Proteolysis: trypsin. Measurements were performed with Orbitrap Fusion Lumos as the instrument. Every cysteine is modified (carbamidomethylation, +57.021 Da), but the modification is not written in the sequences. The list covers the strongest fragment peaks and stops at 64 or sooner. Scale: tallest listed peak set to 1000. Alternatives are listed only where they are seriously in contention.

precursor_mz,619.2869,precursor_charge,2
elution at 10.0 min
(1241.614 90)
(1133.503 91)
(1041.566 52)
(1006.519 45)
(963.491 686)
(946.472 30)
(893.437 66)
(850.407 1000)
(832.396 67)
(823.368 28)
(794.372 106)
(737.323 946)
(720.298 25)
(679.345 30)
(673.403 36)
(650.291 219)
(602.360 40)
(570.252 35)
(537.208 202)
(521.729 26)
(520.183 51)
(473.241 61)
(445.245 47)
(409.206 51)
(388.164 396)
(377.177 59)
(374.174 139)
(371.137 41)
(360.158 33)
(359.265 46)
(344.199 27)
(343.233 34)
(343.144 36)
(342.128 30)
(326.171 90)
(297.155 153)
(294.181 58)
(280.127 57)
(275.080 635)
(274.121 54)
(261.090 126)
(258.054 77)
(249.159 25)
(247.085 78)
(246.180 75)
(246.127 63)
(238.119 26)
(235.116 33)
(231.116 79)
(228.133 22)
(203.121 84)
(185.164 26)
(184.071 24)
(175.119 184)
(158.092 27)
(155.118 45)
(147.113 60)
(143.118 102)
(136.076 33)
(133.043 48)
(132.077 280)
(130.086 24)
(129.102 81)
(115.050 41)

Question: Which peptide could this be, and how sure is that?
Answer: NCLLSLCSDR (very high)

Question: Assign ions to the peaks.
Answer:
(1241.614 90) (unassigned)
(1133.503 91) (unassigned)
(1041.566 52) (unassigned)
(1006.519 45) (unassigned)
(963.491 686) (y8)
(946.472 30) (y8-NH3)
(893.437 66) (unassigned)
(850.407 1000) (y7)
(832.396 67) (y7-H2O)
(823.368 28) (unassigned)
(794.372 106) (unassigned)
(737.323 946) (y6)
(720.298 25) (y6-NH3)
(679.345 30) (unassigned)
(673.403 36) (unassigned)
(650.291 219) (y5)
(602.360 40) (unassigned)
(570.252 35) (unassigned)
(537.208 202) (y4)
(521.729 26) (unassigned)
(520.183 51) (y4-NH3)
(473.241 61) (y8-H2O++)
(445.245 47) (unassigned)
(409.206 51) (unassigned)
(388.164 396) (b3)
(377.177 59) (y3)
(374.174 139) (unassigned)
(371.137 41) (b3-NH3)
(360.158 33) (unassigned)
(359.265 46) (unassigned)
(344.199 27) (unassigned)
(343.233 34) (unassigned)
(343.144 36) (unassigned)
(342.128 30) (unassigned)
(326.171 90) (unassigned)
(297.155 153) (unassigned)
(294.181 58) (unassigned)
(280.127 57) (unassigned)
(275.080 635) (b2)
(274.121 54) (CL internal)
(261.090 126) (unassigned)
(258.054 77) (b2-NH3)
(249.159 25) (unassigned)
(247.085 78) (a2)
(246.180 75) (unassigned)
(246.127 63) (CL-CO internal)
(238.119 26) (unassigned)
(235.116 33) (unassigned)
(231.116 79) (unassigned)
(228.133 22) (unassigned)
(203.121 84) (unassigned)
(185.164 26) (unassigned)
(184.071 24) (unassigned)
(175.119 184) (y1)
(158.092 27) (y1-NH3)
(155.118 45) (unassigned)
(147.113 60) (unassigned)
(143.118 102) (unassigned)
(136.076 33) (unassigned)
(133.043 48) (imm C(cam))
(132.077 280) (unassigned)
(130.086 24) (unassigned)
(129.102 81) (unassigned)
(115.050 41) (unassigned)